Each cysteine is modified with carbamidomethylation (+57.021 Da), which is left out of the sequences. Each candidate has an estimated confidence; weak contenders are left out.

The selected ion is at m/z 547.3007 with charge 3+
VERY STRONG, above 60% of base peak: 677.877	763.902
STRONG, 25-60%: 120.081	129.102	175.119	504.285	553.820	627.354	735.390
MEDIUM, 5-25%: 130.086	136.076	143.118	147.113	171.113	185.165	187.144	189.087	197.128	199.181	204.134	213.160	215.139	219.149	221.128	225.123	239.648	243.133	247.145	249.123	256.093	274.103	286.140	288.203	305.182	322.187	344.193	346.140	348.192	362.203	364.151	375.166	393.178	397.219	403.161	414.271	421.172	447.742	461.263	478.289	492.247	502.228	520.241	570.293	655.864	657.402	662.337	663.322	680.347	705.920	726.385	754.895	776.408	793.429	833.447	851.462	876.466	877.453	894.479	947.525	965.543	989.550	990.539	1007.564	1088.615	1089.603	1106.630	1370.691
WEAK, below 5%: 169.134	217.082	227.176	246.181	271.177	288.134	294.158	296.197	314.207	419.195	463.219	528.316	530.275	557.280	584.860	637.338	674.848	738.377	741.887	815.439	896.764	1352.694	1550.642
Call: LGDTFVLTLSDFRR (99%)
Mods: none
Chemical formula: C74H118N20O22
Monoisotopic mass: 1638.8730 Da
Matched intensity: 72%
Source protein: T-cell surface glycoprotein CD8 alpha chain (CD8A, P01732)
Position in protein: 94-107
Taxon: Homo sapiens
Measured neutral mass: 1638.880 Da
Order not shown by the fragments: S10-D11, F12-R13
Identified fragments:
y13^2 763.902
y11^2 677.877
y1 175.119
y10^2 627.354
y8^2 504.285
y9^2 553.820
y12^2 735.390
immonium F 120.081
y3 478.289
y8-NH3 990.539
y7-NH3 877.453
y13-H2O^2 754.895
b2 171.113
y7 894.479
y7^2 447.742
y8 1007.564
int. DTF-H2O 346.140
int. GDT 274.103
int. TF 249.123
int. FV-CO 219.149
b3 286.140
int. TF-CO 221.128
y6-NH3 776.408
a2 143.118
y3^2 239.648
int. GDTF 421.172
y5-NH3 663.322
y8-H2O 989.550
int. FV 247.145
y7-H2O 876.466
y6 793.429
int. VL-CO 185.165
y9-NH3 1089.603
y5 680.347
int. GDT-H2O 256.093
int. TFV 348.192
int. LT 215.139
y12-H2O^2 726.385
y6^2 397.219
y9-H2O 1088.615
int. DTF 364.151
int. DT-CO 189.087
y3-NH3 461.263
y5-H2O 662.337
int. LT-CO 187.144
int. LT-H2O 197.128
y9 1106.630
int. VL 213.160
int. VLT 314.207
int. DTFV 463.219
int. DT 217.082
int. VLT-H2O 296.197

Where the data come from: The sample under study is from Homo sapiens. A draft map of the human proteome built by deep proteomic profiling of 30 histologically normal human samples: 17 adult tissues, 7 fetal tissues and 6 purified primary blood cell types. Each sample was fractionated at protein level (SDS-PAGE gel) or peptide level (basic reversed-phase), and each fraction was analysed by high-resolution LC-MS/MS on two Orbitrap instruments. The sample: clinical group: histologically normal; time: adult; material: natural killer cells; extract: basic reversed-phase peptide fractionation; method: basic reversed-phase fractionation, LTQ Orbitrap Elite; fraction: 13. Proteins were cut into peptides with trypsin. Fragmentation type: HCD.